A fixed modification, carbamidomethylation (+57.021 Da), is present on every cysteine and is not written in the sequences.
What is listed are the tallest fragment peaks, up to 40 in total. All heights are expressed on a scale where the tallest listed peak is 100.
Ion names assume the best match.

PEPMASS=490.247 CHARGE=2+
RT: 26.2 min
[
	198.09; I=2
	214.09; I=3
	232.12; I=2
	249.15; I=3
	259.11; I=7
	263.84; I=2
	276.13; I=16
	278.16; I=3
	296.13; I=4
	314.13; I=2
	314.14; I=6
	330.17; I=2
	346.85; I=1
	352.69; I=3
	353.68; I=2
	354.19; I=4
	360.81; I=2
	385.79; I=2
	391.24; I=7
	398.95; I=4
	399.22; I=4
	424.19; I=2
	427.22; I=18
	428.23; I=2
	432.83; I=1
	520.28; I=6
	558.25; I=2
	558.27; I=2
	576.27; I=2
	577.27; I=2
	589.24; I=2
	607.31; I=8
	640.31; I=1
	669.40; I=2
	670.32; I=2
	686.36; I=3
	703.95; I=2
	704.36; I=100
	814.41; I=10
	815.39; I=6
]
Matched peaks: {"y2 +MK": 278.16, "y3 +I": 391.24, "y4 +E": 520.28, "y5 +S": 607.31, "y6 +P": 704.36, "y6²⁺": 352.69, "b2 +FQ": 276.13, "y6-H2O": 686.36, "y7-H2O": 814.41, "b2-NH3": 259.11, "b7-H2O": 815.39, "PSE-H2O internal": 296.13, "PSE internal": 314.14, "SEI internal": 330.17}
Leading candidate: FQPSEIMK [99%]
Modifications: none | Intensity explained: 71% | Bonds covered: 5 of 7 | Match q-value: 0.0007 | Protein's organism: Caulobacter vibrioides | Order not shown by the fragments: F1-Q2, M7-K8

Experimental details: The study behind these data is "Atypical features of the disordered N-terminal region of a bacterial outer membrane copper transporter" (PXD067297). The sample material stems from Caulobacter vibrioides NA1000. The proteins underwent trypsin digestion. Spectra from timsTOF Pro.